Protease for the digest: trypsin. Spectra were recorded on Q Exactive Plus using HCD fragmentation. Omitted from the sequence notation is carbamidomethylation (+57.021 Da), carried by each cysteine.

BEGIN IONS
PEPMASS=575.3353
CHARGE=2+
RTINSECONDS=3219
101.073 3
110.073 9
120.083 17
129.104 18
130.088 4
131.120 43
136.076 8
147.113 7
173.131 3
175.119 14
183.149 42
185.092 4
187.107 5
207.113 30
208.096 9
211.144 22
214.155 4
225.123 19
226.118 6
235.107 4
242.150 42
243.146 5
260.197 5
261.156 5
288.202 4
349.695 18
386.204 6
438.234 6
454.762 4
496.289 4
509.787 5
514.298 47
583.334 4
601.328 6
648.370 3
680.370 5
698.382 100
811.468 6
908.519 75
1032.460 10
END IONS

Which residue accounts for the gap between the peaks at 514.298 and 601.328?
The two peaks differ by 87.030; this matches serine (S), residue mass 87.032.

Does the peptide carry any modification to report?
No, nothing to report.

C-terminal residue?
K, that is, lysine.

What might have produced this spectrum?
LQPLPSPGVGGK
ID confidence: high
Alternative assignments: -

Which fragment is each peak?
698.382 y8
908.519 y10
514.298 y6
242.150 b2
183.149 int PL-CO
211.144 int PL
225.123 b2-NH3
349.695 y8^2
147.113 y1
226.118 int QP
811.468 y9
601.328 y7
438.234 int PSPGV
187.107 y2-NH3
509.787 y11-H2O^2
680.370 y8-H2O
261.156 y3
243.146 y3-H2O
454.762 y10^2
130.088 y1-NH3
185.092 int PS
214.155 a2

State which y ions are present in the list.
y1, y3, y6, y7, y8, y9 and y10.

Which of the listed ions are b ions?
b2.

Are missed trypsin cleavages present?
There are none.